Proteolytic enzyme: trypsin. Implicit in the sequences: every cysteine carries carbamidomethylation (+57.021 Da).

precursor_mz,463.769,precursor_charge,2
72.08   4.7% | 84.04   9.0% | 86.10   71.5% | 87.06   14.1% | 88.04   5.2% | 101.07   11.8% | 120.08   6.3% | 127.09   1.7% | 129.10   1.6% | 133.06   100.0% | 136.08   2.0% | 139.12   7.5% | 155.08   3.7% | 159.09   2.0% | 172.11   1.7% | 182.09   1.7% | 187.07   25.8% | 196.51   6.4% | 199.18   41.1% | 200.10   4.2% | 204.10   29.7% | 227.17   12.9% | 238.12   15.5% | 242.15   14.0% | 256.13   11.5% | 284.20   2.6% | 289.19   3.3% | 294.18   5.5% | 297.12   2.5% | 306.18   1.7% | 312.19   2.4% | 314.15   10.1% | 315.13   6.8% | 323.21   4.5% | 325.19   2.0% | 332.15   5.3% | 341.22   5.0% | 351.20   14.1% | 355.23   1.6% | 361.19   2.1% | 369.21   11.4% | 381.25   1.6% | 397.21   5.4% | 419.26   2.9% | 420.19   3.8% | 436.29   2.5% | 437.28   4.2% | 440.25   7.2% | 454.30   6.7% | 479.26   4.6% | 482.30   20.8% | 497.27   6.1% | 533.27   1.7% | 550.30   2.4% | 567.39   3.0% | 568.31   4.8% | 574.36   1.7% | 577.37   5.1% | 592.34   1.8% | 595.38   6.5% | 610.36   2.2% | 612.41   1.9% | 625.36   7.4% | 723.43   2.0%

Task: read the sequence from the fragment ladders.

The neutral mass of the precursor (m/z 463.769, 2+) is 925.523 Da.

y fragments, read from the C-terminus, starting with one water and one proton (19.018):
y1 133.06: +114.04 = N
y2 204.10: +71.04 = A
y3 332.15: +128.05 = Q
MH+ exceeds the last y ion by 594.38, corresponding to an unassigned stretch

For the b series, read from the N-terminus and start from a proton (1.007):
b2 227.17: +226.16 = possibly L/I + L/I
b3 284.20: +57.03 = G
b4 381.25: +97.05 = P
b5 482.30: +101.05 = T
b6 595.38: +113.08 = L/I
b7 723.43: +128.05 = Q
Gap from the last b ion to MH+ - H2O: 185.09 = a gap that fits A + N, or G + Q (order open)

Sequence with mass gaps: [226.16 Da]GPTLQAN. L stands for leucine or isoleucine, which have the same mass.

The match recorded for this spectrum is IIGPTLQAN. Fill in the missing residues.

The gap of 226.16 is II, calculated 226.168.
Total: 925.523 Da calculated, 925.523 Da from the precursor.

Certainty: 99%
Peak labels: y1 (133.06), L/I immonium (86.10), a2 (199.18), y2 (204.10), y2-NH3 (187.07), b5 (482.30), GPT-H2O internal (238.12), N immonium (87.06), LQ internal (242.15), b2 (227.17), Q immonium (101.07), GPT internal (256.13), IGPT internal (369.21), y3-H2O (314.15), Q-NH3 immonium (84.04), PTLQ internal (440.25), y3-NH3 (315.13), a5 (454.30), b6 (595.38), PTL-H2O internal (294.18), y3 (332.15), b6-H2O (577.37), QA internal (200.10), GP internal (155.08), a6 (567.39), b3 (284.20), PTL internal (312.19), b7 (723.43), QA-CO internal (172.11), GP-CO internal (127.09), b4 (381.25)